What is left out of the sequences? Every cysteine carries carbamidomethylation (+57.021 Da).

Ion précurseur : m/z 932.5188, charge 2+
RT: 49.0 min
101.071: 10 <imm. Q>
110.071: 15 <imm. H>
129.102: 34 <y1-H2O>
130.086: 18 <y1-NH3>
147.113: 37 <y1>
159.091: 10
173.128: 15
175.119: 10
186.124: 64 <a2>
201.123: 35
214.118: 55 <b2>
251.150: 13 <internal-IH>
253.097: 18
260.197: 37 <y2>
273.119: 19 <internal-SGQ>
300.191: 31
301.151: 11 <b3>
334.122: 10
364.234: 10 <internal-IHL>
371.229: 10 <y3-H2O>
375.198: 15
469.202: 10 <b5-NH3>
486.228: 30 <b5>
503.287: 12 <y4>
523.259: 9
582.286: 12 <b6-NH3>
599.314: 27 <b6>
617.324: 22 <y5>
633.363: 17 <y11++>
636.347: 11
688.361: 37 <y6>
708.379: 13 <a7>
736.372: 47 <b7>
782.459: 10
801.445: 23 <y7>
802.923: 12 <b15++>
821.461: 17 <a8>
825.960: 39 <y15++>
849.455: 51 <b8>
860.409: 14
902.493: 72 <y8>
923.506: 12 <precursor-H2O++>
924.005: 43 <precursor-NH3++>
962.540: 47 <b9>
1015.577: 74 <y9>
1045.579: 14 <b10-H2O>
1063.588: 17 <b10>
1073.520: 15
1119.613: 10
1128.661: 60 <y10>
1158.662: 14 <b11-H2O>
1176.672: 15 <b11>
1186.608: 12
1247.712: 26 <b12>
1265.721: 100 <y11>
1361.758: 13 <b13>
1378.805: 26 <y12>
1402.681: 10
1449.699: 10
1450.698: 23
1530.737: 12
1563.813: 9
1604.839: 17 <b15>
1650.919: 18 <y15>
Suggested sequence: NVSGQIHLITLANNELK - 99%
Molecular formula: C81H138N24O26
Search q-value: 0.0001
From protein: Leucine-rich repeat-containing protein 20 (LRRC20, Q8TCA0)
Residues: 47-63
Organism: Homo sapiens
Measured neutral mass: 1863.023 Da
Residues whose order the peaks leave open: N1-V2, G4-Q5, N14-E15

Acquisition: Organism of origin: Homo sapiens. Conditions of this sample: material: right atrium biopsy; clinical group: mitral valve regurgitation; fraction: 4. Digested with trypsin. Fragmentation: HCD; instrument: Q Exactive.